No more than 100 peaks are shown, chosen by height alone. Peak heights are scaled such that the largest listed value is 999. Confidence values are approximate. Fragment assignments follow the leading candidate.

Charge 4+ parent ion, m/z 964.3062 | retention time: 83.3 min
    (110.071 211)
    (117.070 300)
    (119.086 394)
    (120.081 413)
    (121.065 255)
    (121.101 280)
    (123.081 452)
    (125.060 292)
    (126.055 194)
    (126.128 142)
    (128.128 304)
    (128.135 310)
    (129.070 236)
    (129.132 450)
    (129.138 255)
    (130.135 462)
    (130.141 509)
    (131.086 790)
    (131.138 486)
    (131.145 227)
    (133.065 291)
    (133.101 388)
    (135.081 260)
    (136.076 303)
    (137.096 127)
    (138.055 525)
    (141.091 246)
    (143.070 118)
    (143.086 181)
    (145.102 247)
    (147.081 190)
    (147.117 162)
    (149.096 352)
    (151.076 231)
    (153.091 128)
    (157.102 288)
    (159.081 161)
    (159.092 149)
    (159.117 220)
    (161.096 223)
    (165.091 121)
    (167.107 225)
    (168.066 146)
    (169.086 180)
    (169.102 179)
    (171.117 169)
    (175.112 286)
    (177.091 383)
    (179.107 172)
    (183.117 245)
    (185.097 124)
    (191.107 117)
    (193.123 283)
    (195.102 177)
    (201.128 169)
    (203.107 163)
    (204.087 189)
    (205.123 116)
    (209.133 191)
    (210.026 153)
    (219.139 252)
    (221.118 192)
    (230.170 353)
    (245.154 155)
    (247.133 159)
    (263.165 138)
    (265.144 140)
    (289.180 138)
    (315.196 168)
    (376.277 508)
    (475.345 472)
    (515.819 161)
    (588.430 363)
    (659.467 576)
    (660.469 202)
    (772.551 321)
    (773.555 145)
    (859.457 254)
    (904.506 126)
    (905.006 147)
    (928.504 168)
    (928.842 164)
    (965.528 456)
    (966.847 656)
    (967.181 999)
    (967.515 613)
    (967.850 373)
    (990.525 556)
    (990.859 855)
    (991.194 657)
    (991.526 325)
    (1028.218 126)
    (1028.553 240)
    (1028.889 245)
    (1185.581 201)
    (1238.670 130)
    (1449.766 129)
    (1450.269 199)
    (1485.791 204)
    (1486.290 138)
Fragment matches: imm F (120.081), reporter (126.128), reporter (128.128), reporter (128.135), reporter (129.132), reporter (129.138), reporter (130.135), reporter (130.141), reporter (131.138), reporter (131.145), cleaved tag (230.170), y1 (376.277), y2 (475.345), b5^2 (515.819), y3 (588.430), y4 (659.467), y4 M+1 (660.469), y5 (772.551), y5 M+1 (773.555), y21^3 (904.506), b19^3 (928.504), b19^3 M+1 (928.842), b20^3 (966.847), b20^3 M+1 (967.181), b20^3 M+2 (967.515), b20^3 M+3 (967.850), b21^3 (990.525), b21^3 M+1 (990.859), b21^3 M+2 (991.194), b21^3 M+3 (991.526), b22^3 (1028.218), b22^3 M+1 (1028.553), b22^3 M+2 (1028.889), b20^2 (1449.766), b20^2 M+1 (1450.269)
First choice: [+229.1629]-ISQK[+229.1629]DIEQ[+0.9840]SIK[+229.1629]SETSGSFEDALLAIVK[+229.1629]
Confidence in the match: 65%
Also possible: [+229.1629]-ISQK[+229.1629]DIEQSIK[+229.1629]SETSGSFEDALLAIVK[+229.1629] with an M+1 precursor, probability 10%
Either deamidation, or the instrument picked a heavier isotope.
Neutral mass: 3853.196 Da

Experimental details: Material from Mus musculus was analysed. Experimental condition: strain: C57BL/6N; material: small intestine; extract: glycopeptide enriched (ZIC-HILIC); sex: 5 male and 5 female mice plus pooled reference in one TMT set. Proteins were digested with trypsin. Tandem mass spectra were obtained on Orbitrap Exploris 240 by means of HCD fragmentation.